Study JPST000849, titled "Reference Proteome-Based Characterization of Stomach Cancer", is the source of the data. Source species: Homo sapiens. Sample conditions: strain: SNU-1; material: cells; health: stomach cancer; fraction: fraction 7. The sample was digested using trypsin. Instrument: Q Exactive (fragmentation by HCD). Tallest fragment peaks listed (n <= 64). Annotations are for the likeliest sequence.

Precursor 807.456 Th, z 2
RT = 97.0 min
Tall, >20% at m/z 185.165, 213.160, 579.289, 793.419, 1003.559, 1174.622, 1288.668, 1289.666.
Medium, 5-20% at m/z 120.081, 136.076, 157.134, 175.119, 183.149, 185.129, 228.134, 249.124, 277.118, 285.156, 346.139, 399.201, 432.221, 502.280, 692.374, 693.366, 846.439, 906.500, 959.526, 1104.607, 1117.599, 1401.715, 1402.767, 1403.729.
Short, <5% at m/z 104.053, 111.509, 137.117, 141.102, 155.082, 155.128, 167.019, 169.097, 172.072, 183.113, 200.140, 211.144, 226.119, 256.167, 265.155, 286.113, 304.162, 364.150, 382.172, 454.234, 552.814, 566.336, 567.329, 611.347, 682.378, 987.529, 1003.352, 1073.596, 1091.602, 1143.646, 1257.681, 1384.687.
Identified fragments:
immonium F: 120.081
int. NG: 172.072
y1: 175.119
int. PI-CO: 183.149
a2: 185.165
int. IN-CO: 200.140
int. PI: 211.144
b2: 213.160
int. IN: 228.134
int. ING: 285.156
int. NGN: 286.113
y2: 304.162
int. INGN: 399.201
y3: 432.221
y8++: 502.280
y4: 579.289
b6: 611.347
y5: 692.374
y6: 793.419
y7: 906.500
y8: 1003.559
y9: 1117.599
y10: 1174.622
y11: 1288.668
y11 isotope: 1289.666
Rank 1: LVINGNPITIFQER - 0.99
PTMs: none
Formula: C73H120N20O21
Matched intensity: 67%
From protein: Glyceraldehyde-3-phosphate dehydrogenase (GAPDH, P04406)
Residues: 67-80
Order taken from the database: L1-V2